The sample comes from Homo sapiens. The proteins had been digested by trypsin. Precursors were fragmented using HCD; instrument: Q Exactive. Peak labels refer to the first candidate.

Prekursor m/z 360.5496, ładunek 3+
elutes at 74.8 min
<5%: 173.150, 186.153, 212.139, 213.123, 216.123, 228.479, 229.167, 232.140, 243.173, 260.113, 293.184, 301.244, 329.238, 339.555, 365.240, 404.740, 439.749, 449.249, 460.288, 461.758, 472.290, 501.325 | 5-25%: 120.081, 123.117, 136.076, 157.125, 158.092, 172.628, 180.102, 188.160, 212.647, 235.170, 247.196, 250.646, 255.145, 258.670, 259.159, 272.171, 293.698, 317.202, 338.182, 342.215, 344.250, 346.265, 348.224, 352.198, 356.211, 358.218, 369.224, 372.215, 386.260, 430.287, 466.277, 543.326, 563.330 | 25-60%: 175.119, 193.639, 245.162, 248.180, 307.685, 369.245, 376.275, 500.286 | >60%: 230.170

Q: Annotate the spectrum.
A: 175.119 y1 +R, 272.171 y2 +P, 369.224 y3 +P, 466.277 y4 +P, 563.330 y5 +P, 193.639 b1++ +(tmt)-R, 259.159 b2++ +M, 307.685 b3++ +P, 356.211 b4++ +P, 404.740 b5++ +P, 158.092 y1-NH3, 255.145 y2-NH3, 352.198 y3-NH3, 449.249 y4-NH3, 500.286 b2-NH3, 250.646 b2-NH3++, 230.170 cleaved tag

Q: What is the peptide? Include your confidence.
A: (tmt)-RMPPPPR
Confidence in the match: 0.99

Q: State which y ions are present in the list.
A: y1, y2, y3, y4 and y5.